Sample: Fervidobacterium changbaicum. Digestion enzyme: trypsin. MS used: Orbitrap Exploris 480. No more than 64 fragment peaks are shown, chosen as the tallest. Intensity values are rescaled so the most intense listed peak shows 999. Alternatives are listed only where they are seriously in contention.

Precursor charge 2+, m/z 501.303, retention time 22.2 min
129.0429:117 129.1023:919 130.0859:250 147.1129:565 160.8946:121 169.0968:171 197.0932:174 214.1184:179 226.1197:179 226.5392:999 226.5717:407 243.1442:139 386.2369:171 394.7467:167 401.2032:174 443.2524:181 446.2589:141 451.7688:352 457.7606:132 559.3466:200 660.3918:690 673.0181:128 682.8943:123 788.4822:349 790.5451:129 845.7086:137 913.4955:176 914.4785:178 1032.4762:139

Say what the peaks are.
y1 +K: 147.1129
y4 +DAL: 446.2589
y5 +L: 559.3466
y6 +T: 660.3918
y7 +K: 788.4822
y7^2+: 394.7467
y8^2+ +N: 451.7688
b2 +VN: 214.1184
y1-H2O: 129.1023
y1-NH3: 130.0859
y7-NH3^2+: 386.2369
b2-NH3: 197.0932
int. NK: 243.1442
int. TLDA: 401.2032

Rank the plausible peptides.
VNKTLDALK, 0.99